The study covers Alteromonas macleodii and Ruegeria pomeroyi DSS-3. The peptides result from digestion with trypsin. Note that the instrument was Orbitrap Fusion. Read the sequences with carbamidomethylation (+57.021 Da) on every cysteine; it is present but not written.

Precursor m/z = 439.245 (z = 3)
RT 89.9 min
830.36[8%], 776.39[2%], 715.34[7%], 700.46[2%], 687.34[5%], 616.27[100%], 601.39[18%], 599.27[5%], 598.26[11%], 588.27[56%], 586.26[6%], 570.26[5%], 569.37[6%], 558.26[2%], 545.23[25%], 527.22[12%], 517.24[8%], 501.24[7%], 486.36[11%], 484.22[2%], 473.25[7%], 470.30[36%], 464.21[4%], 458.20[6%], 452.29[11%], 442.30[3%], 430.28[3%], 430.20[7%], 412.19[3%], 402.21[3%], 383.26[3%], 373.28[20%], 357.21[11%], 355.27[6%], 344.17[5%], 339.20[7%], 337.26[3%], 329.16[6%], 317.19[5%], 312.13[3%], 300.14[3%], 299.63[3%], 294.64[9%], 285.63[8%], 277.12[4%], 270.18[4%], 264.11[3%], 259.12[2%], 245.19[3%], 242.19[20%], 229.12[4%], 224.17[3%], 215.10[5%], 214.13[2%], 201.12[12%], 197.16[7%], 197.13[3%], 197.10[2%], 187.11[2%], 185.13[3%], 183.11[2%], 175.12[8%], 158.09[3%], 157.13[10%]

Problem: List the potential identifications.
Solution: DGRESAVDLKLL - very strong, 99%

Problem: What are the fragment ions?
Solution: {"187.11": "int VD-CO", "201.12": "int DL-CO", "214.13": "int GR", "215.10": "int VD", "229.12": "int DL", "242.19": "int LK", "245.19": "y(2)", "264.11": "b(5)-H2O++", "299.63": "b(6)-H2O++", "312.13": "b(3)-NH3", "329.16": "b(3)", "355.27": "y(3)-H2O", "357.21": "int DLK", "373.28": "y(3)", "430.20": "a(4)", "458.20": "b(4)", "470.30": "int DLKL", "486.36": "y(4)", "517.24": "a(5)", "527.22": "b(5)-H2O", "545.23": "b(5)", "588.27": "a(6)", "598.26": "b(6)-H2O", "601.39": "y(5)", "616.27": "b(6)", "687.34": "a(7)", "700.46": "y(6)", "715.34": "b(7)", "830.36": "b(8)"}

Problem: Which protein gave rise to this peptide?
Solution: Cold shock family protein (SPO0437, Q5LWA5, Ruegeria pomeroyi), residues 57 to 68.

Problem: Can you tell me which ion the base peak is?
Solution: m/z: 616.27 | Ion: b(6) | Description: the first 6 residues (DGRESA), charge 1+

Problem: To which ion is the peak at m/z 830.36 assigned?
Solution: m/z 830.36 represents b(8), namely the first 8 residues (DGRESAVD), charge 1+.

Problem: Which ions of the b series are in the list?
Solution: b3, b4, b5, b6, b7 and b8.